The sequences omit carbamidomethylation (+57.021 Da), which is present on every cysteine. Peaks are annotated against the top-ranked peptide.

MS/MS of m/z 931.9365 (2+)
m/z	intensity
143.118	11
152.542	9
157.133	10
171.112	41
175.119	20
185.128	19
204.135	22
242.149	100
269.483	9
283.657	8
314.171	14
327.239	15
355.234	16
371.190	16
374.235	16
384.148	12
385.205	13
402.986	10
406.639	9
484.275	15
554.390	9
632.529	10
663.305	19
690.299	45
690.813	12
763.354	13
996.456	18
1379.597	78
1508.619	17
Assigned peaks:
175.119 y1 +R
663.305 y7
996.456 y9 +WF
1379.597 y13
690.299 y13 2+
1508.619 y14 +E
171.112 b2 +AV
242.149 b3 +A
355.234 b4 +I
484.275 b5 +E
143.118 a2
327.239 a4
157.133 int AI-CO
185.128 int AI
314.171 int AIE
384.148 int PGND
Proposed peptide: AVAIEPGNDWFATGSGDR
Estimated confidence: 90%
Not ruled out: none close
Elemental formula: C81H119N23O28
Calculated mass: 1861.8595 Da
Intensity explained: 74%
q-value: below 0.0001
Protein match: Pleiotropic regulator 1 (TRIADDRAFT_26014, B3RXB7)
Residues: 205-222
Residues whose order the peaks leave open: A1-V2, P6-D9, W10-F11, A12-D17

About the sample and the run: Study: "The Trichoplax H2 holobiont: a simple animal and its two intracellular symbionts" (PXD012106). The sample derives from Trichoplax sp. H2. Recorded for this sample: material: whole animals. Peptides were generated by digestion with trypsin. Precursors were fragmented using HCD; instrument: Q Exactive.